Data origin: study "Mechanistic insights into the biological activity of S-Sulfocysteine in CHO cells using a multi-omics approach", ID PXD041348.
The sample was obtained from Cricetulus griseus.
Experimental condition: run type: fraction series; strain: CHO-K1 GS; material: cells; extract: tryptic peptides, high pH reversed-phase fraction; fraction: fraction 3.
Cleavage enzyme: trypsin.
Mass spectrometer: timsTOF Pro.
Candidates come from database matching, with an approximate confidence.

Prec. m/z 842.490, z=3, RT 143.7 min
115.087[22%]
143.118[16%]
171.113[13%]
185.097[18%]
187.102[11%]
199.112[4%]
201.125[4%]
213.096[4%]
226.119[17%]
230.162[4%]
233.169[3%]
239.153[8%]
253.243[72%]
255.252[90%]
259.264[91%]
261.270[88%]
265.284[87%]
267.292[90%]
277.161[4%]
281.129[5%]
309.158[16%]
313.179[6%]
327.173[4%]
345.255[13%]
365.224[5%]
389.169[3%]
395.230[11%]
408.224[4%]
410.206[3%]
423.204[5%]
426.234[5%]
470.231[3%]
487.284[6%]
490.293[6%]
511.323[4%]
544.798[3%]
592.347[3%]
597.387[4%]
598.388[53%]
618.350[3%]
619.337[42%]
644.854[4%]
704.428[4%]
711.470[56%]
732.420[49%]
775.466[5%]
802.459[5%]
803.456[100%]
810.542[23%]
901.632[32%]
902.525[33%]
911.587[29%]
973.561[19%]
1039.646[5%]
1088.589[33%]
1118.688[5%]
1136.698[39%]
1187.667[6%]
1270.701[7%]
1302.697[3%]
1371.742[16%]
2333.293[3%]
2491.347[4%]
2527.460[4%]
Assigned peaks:
ion	m/z
y(2)+	598.388
y(3)+	711.470
y(4)+	810.542
y(5)+	911.587
y(6)+	1039.646
y(7)+	1136.698
b(2)+	490.293
b(3)+	619.337
b(4)+	732.420
b(5)+	803.456
b(6)+	902.525
b(7)+	973.561
b(8)+	1088.589
b(9)+	1187.667
y(6)-H2O++	511.323
y(7)-H2O+	1118.688
b(10)-H2O+	1270.701
b(11)-H2O+	1371.742
a(4)+	704.428
a(5)+	775.466
PQTV internal	426.234
Peptide: [TMTpro]-GQELAVADVTTPQTVLFK[TMTpro] (confidence 99%)
PTMs: a TMTpro tag on the N-terminus and a TMTpro tag on K18
Calculated monoisotopic mass: 2524.4398 Da
Bonds covered: 14 of 17
Organism: Cricetulus griseus
Measured neutral mass: 2524.448 Da
Order not shown by the fragments: G1-Q2, F17-K18